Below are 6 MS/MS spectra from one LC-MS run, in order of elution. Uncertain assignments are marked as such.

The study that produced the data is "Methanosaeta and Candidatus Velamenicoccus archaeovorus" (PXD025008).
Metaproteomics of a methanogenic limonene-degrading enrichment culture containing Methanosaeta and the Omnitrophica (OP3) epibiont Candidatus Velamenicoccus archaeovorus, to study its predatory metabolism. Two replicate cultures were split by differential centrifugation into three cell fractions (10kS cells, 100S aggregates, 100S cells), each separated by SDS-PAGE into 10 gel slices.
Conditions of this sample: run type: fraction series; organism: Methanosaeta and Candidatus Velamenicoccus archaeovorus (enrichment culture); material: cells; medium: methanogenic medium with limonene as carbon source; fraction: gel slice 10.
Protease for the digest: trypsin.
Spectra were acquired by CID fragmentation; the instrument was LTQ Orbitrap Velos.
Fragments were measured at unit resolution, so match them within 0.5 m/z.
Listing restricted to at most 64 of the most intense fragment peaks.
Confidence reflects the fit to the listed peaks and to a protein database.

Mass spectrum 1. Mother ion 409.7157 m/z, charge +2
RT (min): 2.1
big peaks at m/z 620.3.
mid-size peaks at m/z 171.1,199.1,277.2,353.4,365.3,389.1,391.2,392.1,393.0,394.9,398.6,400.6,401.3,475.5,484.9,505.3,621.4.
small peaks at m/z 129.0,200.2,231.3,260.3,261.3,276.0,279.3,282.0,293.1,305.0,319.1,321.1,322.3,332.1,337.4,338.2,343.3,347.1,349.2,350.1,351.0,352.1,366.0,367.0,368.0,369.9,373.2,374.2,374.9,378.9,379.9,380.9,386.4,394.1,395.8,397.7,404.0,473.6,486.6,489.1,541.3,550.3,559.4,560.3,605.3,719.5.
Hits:
1. VVDTQEK: 0.75
Annotated peaks:
m/z 171.1: a2+
m/z 199.1: b2+
m/z 400.6: parent-H2O++
m/z 505.3: y4+
m/z 620.3: y5+
m/z 621.4: y5+ isotope
m/z 719.5: y6+

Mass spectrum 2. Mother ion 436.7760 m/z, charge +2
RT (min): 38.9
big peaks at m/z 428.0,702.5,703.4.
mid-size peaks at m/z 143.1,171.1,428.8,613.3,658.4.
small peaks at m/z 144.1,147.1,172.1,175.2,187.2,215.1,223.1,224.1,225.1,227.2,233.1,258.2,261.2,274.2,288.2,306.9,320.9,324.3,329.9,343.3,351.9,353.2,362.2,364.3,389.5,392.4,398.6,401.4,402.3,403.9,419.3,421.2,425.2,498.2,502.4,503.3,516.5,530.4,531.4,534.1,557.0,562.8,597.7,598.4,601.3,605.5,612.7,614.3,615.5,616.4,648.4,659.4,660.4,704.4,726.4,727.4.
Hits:
1. AVSIEIIK: 0.80
Annotated peaks:
m/z 143.1: a2+
m/z 171.1: b2+
m/z 258.2: b3+
m/z 428.0: parent-H2O++
m/z 428.8: parent-NH3++
m/z 502.4: y4+
m/z 503.3: y4+ isotope
m/z 613.3: b6+
m/z 614.3: b6+ isotope
m/z 615.5: y5+
m/z 616.4: y5+ isotope
m/z 702.5: y6+
m/z 726.4: b7+

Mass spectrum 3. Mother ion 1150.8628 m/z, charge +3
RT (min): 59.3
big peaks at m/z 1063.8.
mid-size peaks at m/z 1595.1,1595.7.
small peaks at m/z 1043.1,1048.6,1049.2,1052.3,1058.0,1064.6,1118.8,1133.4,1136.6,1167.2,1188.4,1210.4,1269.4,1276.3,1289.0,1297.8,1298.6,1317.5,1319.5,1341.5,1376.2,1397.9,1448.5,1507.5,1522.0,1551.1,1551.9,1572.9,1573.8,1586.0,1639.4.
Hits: unassigned

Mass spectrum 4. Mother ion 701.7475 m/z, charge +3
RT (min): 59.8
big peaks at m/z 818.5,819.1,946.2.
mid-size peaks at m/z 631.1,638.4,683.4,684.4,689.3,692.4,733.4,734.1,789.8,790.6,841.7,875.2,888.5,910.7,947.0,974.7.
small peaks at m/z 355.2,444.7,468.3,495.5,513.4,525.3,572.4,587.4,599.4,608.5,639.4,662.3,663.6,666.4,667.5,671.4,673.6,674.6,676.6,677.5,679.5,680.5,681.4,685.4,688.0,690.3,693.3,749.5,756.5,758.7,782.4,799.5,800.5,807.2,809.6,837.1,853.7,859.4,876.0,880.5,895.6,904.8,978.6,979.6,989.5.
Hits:
1. IVAALGLPQSTVSQHLSILR: 0.90
Theoretical neutral mass: 2102.2212 Da
Annotated peaks:
m/z 355.2: b4+
m/z 468.3: b5+
m/z 525.3: b6+
m/z 631.1: y18+++
m/z 638.4: b7+
m/z 639.4: b7+ isotope
m/z 683.4: b14++
m/z 733.4: y13++
m/z 789.8: y14++
m/z 818.5: y15++
m/z 875.2: y16++
m/z 910.7: y17++
m/z 946.2: y18++

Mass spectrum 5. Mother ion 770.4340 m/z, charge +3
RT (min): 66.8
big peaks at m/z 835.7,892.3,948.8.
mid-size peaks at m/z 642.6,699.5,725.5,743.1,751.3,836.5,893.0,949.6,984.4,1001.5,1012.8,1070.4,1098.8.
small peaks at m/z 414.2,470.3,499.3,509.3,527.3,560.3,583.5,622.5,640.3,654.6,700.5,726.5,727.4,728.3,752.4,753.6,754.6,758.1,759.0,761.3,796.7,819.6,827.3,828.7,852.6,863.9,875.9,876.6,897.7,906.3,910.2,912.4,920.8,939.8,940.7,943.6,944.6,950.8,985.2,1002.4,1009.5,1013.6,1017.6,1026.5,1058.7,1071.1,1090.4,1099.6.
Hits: unknown

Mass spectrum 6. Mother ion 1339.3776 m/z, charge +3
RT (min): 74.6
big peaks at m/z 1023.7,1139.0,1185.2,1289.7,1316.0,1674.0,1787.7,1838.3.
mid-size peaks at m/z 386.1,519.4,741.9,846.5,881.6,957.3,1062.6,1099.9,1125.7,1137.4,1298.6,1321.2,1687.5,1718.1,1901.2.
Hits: unidentified